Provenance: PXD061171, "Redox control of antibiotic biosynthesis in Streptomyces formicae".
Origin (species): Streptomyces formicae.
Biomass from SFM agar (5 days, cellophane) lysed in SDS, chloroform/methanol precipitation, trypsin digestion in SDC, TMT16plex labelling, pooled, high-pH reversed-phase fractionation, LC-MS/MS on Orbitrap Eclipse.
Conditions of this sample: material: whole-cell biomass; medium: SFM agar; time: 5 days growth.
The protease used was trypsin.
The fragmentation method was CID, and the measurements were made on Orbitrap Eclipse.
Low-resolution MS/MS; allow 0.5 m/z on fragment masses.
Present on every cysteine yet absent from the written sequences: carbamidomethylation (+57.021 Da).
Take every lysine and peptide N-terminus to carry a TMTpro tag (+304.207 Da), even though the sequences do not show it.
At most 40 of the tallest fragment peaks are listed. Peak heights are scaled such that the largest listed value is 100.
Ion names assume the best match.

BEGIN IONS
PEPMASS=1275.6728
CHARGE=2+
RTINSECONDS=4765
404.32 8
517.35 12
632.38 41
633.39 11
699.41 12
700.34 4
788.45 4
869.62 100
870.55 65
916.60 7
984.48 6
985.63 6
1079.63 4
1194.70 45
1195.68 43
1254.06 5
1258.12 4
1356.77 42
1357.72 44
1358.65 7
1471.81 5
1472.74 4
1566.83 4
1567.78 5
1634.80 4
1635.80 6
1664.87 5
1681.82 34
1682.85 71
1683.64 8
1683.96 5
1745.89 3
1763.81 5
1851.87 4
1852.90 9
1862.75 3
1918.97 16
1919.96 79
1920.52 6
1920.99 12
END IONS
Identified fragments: 699.41 = y(7), 869.62 = y(9), 984.48 = y(10), 1356.77 = y(14), 1471.81 = y(15), 1634.80 = y(16), 1918.97 = y(19), 404.32 = b(1), 517.35 = b(2), 632.38 = b(3), 788.45 = b(5), 916.60 = b(6), 1079.63 = b(7), 1194.70 = b(8), 1566.83 = b(12), 1681.82 = b(13), 1851.87 = b(15), 1745.89 = y(17)-NH3, 1664.87 = b(13)-NH3, 633.39 = b(3) iso1, 700.34 = y(7) iso1, 870.55 = y(9) iso1, 1195.68 = b(8) iso1, 1357.72 = y(14) iso1, 1472.74 = y(15) iso1
Proposed peptide: VIN[Deamidated]GVQYDSPTSDGLPVTGIGR
Match probability: 0.90
Modified residues: deamidation on N3 | Monoisotopic mass: 2549.3298 Da | Explained intensity: 70% | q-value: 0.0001 | Organism: Streptomyces formicae | Residues the ladder does not order: G4-V5, S9-S12, G14-L15, P16-R22